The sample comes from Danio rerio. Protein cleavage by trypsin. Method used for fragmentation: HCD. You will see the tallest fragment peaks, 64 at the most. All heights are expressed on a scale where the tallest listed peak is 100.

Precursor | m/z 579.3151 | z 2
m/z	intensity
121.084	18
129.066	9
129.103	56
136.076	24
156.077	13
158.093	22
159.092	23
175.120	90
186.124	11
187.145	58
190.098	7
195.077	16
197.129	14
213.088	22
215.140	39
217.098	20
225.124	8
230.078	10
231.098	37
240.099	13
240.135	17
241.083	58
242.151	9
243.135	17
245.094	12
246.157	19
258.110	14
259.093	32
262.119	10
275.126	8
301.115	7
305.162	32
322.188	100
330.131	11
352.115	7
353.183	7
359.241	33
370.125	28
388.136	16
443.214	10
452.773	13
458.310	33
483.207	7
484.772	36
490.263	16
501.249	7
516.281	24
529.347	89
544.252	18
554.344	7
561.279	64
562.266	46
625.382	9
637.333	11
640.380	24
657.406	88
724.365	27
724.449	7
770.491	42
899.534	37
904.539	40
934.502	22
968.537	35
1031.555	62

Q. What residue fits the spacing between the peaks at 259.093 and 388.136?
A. Measured gap 129.043 versus residue mass 129.043: a match to glutamate (E).

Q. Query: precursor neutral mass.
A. Subtract 1.00728 from the m/z and multiply the result by 2: 1156.616 Da.

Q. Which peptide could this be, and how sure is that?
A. EEELQAVLAR
Match confidence: almost certain, 99%

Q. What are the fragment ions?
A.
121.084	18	n/a
129.066	9	n/a
129.103	56	n/a
136.076	24	n/a
156.077	13	n/a
158.093	22	y1-NH3
159.092	23	n/a
175.120	90	y1
186.124	11	n/a
187.145	58	n/a
190.098	7	n/a
195.077	16	n/a
197.129	14	n/a
213.088	22	n/a
215.140	39	n/a
217.098	20	n/a
225.124	8	n/a
230.078	10	n/a
231.098	37	a2
240.099	13	n/a
240.135	17	n/a
241.083	58	b2-H2O
242.151	9	n/a
243.135	17	n/a
245.094	12	n/a
246.157	19	y2
258.110	14	n/a
259.093	32	b2
262.119	10	n/a
275.126	8	n/a
301.115	7	n/a
305.162	32	n/a
322.188	100	n/a
330.131	11	n/a
352.115	7	n/a
353.183	7	n/a
359.241	33	y3
370.125	28	b3-H2O
388.136	16	b3
443.214	10	n/a
452.773	13	n/a
458.310	33	y4
483.207	7	b4-H2O
484.772	36	n/a
490.263	16	n/a
501.249	7	n/a
516.281	24	n/a
529.347	89	y5
544.252	18	n/a
554.344	7	n/a
561.279	64	n/a
562.266	46	n/a
625.382	9	n/a
637.333	11	n/a
640.380	24	y6-NH3
657.406	88	y6
724.365	27	n/a
724.449	7	n/a
770.491	42	y7
899.534	37	y8
904.539	40	n/a
934.502	22	n/a
968.537	35	n/a
1031.555	62	n/a

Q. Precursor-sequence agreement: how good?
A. Theoretical m/z 579.3117; mass error +5.9 ppm.

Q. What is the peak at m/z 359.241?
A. The annotation at m/z 359.241 is y3, which stands for the last 3 residues (LAR), charge 1+.

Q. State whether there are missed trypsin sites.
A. No missed cleavages.